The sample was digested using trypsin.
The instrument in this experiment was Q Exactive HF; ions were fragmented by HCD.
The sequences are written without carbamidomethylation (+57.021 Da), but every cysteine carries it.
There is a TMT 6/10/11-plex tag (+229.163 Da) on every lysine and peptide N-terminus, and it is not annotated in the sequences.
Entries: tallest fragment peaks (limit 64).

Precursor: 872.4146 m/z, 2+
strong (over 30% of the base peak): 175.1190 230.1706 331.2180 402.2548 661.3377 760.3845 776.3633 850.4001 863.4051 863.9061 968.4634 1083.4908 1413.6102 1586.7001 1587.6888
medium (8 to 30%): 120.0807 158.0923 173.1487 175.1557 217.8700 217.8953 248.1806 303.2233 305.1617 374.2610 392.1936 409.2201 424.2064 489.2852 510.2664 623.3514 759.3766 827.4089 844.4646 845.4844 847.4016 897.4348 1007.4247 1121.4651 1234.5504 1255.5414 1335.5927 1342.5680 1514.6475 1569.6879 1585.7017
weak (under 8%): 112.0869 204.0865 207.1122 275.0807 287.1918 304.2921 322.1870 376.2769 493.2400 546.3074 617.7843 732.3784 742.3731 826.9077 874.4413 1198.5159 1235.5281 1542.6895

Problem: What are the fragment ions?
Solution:
mz,ion
175.1190,y1 +R
322.1870,y2 +F
409.2201,y3 +S
510.2664,y4 +T
623.3514,y5 +L
897.4348,y7 +CN
968.4634,y8 +A
1083.4908,y9 +D
1198.5159,y10 +D
1255.5414,y11 +G
1342.5680,y12 +S
1413.6102,y13 +A
331.2180,b1 +T
402.2548,b2 +A
489.2852,b3 +S
546.3074,b4 +G
661.3377,b5 +D
776.3633,b6 +D
847.4016,b7 +A
1007.4247,b8 +C
1121.4651,b9 +N
1234.5504,b10 +L
1335.5927,b11 +T
1569.6879,b13 +SF
158.0923,y1-NH3
305.1617,y2-NH3
392.1936,y3-NH3
493.2400,y4-NH3
303.2233,a1
374.2610,a2
863.4051,p-H2O²⁺
863.9061,p-NH3²⁺
275.0807,CN internal
112.0869,imm(R-NH3)
120.0807,imm(F)
230.1706,tag ion

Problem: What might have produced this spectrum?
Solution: TASGDDACNLTSFR - 99%

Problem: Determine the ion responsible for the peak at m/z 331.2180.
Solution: The annotation at m/z 331.2180 is b1, which stands for the first residue (T), charge 1+.

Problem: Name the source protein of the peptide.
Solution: Dedicator of cytokinesis 7 (Dock7, A0A8I6ACL2), residues 450 to 463 (other genes whose proteins hold it: 1).

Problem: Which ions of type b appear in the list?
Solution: b1, b2, b3, b4, b5, b6, b7, b8, b9, b10, b11 and b13.

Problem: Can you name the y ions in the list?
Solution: y1, y2, y3, y4, y5, y7, y8, y9, y10, y11, y12 and y13.